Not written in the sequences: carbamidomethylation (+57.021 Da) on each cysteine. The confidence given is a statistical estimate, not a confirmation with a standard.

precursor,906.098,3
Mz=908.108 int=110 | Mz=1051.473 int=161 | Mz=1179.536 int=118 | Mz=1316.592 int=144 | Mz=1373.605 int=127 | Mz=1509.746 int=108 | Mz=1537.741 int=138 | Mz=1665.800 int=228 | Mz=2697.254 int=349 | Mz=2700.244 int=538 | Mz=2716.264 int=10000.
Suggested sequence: NNRQPYAVSELAGHQTSAESWGTGR (uncertain, 60%) or anything else (uncertain, 40%)
Precursor neutral mass: 2715.272 Da
Fragment assignments: 2716.264 (prec) | 1665.800 (b15) | 1051.473 (y10) | 1316.592 (y12) | 1537.741 (b14) | 1373.605 (y13) | 1179.536 (y11) | 1509.746 (a14)

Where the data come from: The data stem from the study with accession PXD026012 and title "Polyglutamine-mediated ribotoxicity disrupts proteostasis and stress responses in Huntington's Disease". The study's record names Homo sapiens and Mus musculus. Sample details: method: HCD, Orbitrap MS/MS peak list (MaxQuant). Enzyme: trypsin. Fragment peaks have been charge-reduced to 1+ wherever their charge could be determined.